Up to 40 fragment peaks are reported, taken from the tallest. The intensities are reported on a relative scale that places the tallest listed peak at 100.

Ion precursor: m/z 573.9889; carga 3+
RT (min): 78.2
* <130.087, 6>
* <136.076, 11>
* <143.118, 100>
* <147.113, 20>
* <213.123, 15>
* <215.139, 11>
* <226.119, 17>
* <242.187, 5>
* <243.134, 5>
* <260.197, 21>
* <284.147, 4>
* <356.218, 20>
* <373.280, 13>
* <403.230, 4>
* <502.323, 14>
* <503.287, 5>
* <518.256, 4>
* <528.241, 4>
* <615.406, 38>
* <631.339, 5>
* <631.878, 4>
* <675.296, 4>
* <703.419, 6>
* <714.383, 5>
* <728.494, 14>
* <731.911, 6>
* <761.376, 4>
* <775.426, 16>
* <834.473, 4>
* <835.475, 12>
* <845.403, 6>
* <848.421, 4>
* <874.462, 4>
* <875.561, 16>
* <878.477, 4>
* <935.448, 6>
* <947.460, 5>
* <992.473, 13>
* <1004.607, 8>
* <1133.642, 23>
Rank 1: [Carbamidomethyl]-LSSNKEEFILEILK, probability 0.90
Formula: C78H130N18O25
Calculated monoisotopic mass: 1718.9455 Da
Error: -0.3 ppm
Intensity explained: 74%
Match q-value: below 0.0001
Protein match: Titin (Ttn, A2ASS6)
Residues: 34689-34702
Order taken from the database: S3-K5
Fragment matches: a1 (143.118) | y5 (615.406) | y9 (1133.642) | y2 (260.197) | internal-ILE (356.218) | y1 (147.113) | y13²⁺ (775.426) | y7 (875.561) | y6 (728.494) | y4 (502.323) | y3 (373.280) | b8 (992.473) | internal-LE-CO (215.139) | y8 (1004.607) | y1-NH3 (130.087) | y12²⁺ (731.911) | b7 (845.403) | internal-LE (243.134) | y2-H2O (242.187) | internal-EFIL (503.287)

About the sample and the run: The biological source of the sample is Mus musculus. Sample details: material: soleus muscle fiber sarcoplasm, laser-microdissected; extract: tryptic digest. Peptides were produced with trypsin as the protease. The instrument was Q Exactive.